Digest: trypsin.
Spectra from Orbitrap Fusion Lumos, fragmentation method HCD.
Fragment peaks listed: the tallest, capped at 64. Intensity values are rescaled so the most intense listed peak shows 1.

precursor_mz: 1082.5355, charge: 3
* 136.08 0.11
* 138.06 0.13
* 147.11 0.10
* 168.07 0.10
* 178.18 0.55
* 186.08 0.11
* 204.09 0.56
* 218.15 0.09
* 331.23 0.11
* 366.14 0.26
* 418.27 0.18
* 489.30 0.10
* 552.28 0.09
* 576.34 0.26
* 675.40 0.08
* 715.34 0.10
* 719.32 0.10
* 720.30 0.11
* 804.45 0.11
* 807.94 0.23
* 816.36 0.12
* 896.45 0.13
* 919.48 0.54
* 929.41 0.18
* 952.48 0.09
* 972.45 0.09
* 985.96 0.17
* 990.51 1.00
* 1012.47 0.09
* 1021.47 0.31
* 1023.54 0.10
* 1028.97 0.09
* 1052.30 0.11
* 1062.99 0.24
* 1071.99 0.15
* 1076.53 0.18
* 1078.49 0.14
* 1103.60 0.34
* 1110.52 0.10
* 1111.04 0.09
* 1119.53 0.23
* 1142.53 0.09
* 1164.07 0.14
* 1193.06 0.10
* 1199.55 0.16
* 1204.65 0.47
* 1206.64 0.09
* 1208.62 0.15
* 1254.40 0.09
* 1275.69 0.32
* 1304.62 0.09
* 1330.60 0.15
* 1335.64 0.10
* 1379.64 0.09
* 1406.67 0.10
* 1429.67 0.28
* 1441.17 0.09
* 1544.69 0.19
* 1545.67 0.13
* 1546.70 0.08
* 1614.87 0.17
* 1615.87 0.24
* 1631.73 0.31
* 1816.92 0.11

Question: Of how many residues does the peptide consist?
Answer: The peptide has 32 residues.

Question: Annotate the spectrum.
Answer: y1 (147.11); y2 (218.15); y3 (331.23); y4 (418.27); y5 (489.30); b5 (552.28); y6 (576.34); y7 (675.40); b14²⁺ (715.34); y8 (804.45); y16²⁺ (807.94); b16²⁺ (816.36); y9 (919.48); b18²⁺ (929.41); b19²⁺ (985.96); y10 (990.51); b20-H2O²⁺ (1012.47); b20²⁺ (1021.47); b21-H2O²⁺ (1062.99); b21²⁺ (1071.99); precursor-H2O³⁺ (1076.53); y11 (1103.60); b22-H2O²⁺ (1119.53); b23²⁺ (1164.07); b12 (1199.55); y12 (1204.65); y13 (1275.69); b13 (1330.60); b26²⁺ (1335.64); b14 (1429.67); b15 (1544.69); y16 (1614.87); y16 iso1 (1615.87); b16 (1631.73); y18 (1816.92)

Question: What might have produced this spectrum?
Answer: HLSN[Deamidated]VSSTGSIDMVDSPQ[Deamidated]LATLADEVSASLAK (0.90)

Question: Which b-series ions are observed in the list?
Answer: b5, b12, b13, b14, b15, b16, b18, b19, b20, b21, b23 and b26.